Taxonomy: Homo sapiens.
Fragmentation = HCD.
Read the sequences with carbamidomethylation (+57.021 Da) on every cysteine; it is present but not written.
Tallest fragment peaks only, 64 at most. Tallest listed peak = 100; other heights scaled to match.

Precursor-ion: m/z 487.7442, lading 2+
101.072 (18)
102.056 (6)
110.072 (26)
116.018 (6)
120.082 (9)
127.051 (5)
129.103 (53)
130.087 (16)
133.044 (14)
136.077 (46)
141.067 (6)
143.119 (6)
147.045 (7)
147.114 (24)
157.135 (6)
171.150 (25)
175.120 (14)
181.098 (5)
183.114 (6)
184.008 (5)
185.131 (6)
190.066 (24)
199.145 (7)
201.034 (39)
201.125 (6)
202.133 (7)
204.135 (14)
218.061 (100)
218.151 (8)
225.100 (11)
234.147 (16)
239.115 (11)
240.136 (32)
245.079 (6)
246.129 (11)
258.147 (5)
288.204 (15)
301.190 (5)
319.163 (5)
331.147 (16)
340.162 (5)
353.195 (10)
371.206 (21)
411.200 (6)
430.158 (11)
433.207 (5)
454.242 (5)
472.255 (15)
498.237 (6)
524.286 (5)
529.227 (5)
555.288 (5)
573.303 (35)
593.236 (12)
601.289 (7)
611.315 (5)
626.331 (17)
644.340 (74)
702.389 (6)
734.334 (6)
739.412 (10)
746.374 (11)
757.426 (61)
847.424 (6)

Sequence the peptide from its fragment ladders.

The precursor appears at m/z 487.7442 with charge 2+; its neutral mass is 973.474 Da.

Stepping through the y ions from the C-terminus, beginning from water plus a proton (19.018):
y1 147.114: +128.096 = K
y2 234.147: +87.033 = S
y3 371.206: +137.059 = H
y4 472.255: +101.049 = T
y5 573.303: +101.048 = T
y6 644.340: +71.037 = A
y7 757.426: +113.086 = L/I
Last y ion to MH+: 217.06 = a mass that would fit C(+57.02) + G

b ladder from the N-terminus, baseline proton = 1.007:
b2 218.061: +217.054 = a mass that would fit C(+57.02) + G
b3 331.147: +113.086 = L/I

Putting the steps together: [gap 217.054]LATTHSK. This is not a full sequence. L = Leu or Ile.

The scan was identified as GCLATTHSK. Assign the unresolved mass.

217.054 Da is GC(cam), whose residues add up to 217.052.
Whole peptide: calculated 973.465 Da, measured 973.474.

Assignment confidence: 99%
Peak annotations: 110.072 immonium H, 129.103 y1-H2O+, 130.087 y1-NH3+, 133.044 immonium C(cam), 147.114 y1+, 157.135 internal LA-CO, 185.131 internal LA, 190.066 a2+, 218.061 b2+, 225.100 internal HS, 234.147 y2+, 239.115 internal TH, 331.147 b3+, 340.162 internal TTH, 353.195 y3-H2O+, 371.206 y3+, 411.200 internal ATTH, 454.242 y4-H2O+, 472.255 y4+, 555.288 y5-H2O+, 573.303 y5+, 626.331 y6-H2O+, 644.340 y6+, 739.412 y7-H2O+, 757.426 y7+